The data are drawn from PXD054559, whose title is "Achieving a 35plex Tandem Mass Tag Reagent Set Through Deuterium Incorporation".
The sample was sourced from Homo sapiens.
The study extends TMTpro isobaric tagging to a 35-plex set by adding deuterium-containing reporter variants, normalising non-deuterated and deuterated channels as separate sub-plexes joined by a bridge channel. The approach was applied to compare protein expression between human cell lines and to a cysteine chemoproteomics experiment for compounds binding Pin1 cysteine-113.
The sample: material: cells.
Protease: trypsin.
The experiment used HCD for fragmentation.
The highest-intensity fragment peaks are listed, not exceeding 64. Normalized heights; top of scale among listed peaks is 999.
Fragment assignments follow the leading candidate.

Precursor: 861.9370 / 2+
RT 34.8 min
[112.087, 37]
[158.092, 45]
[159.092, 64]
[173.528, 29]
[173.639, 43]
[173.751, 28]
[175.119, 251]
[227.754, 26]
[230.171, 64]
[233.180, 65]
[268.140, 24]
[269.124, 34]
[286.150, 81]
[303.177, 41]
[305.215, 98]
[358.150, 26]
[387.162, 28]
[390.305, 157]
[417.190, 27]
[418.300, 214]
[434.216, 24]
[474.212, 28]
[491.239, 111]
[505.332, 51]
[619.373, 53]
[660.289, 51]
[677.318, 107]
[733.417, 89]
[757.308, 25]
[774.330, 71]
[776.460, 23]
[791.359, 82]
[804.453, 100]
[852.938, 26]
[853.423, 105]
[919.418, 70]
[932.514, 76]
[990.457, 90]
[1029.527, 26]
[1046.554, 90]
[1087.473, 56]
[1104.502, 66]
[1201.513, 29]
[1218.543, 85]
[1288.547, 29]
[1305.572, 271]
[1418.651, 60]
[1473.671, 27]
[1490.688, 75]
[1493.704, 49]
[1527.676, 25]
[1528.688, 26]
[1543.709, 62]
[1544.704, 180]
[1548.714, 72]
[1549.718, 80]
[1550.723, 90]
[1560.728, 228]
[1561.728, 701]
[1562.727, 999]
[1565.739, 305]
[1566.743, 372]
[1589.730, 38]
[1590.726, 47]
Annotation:
mz,ion
175.12,y1 +R
303.18,y2 +Q
434.22,y3 +M
491.24,y4 +G
677.32,y5 +W
791.36,y6 +N
919.42,y7 +Q
990.46,y8 +A
1104.50,y9 +N
1218.54,y10 +N
1305.57,y11 +S
418.30,b1 +[TMTpro]-L
505.33,b2 +S
619.37,b3 +N
733.42,b4 +N
804.45,b5 +A
932.51,b6 +Q
1046.55,b7 +N
158.09,y1-17
286.15,y2-17
417.19,y3-17
474.21,y4-17
660.29,y5-17
774.33,y6-17
1087.47,y9-17
1201.51,y10-17
1288.55,y11-17
1029.53,b7-17
390.31,a1
776.46,a5
852.94,prec-18(2+)
853.42,prec-17(2+)
358.15,NWG internal
387.16,SNNA internal
112.09,R-17 immonium
159.09,W immonium
305.22,intact tag
Top candidate: [TMTpro]-LSNNAQNWGMQR
Estimated confidence: 0.99
Modified residues: a TMTpro tag on the N-terminus; Chemical formula: C66[13C]7H116N22[15N]2O22S; Calculated monoisotopic mass: 1721.8592 Da; Mass error: +0.1 ppm; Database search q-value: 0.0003; Measured neutral mass: 1721.859 Da; Residues whose order the peaks leave open: none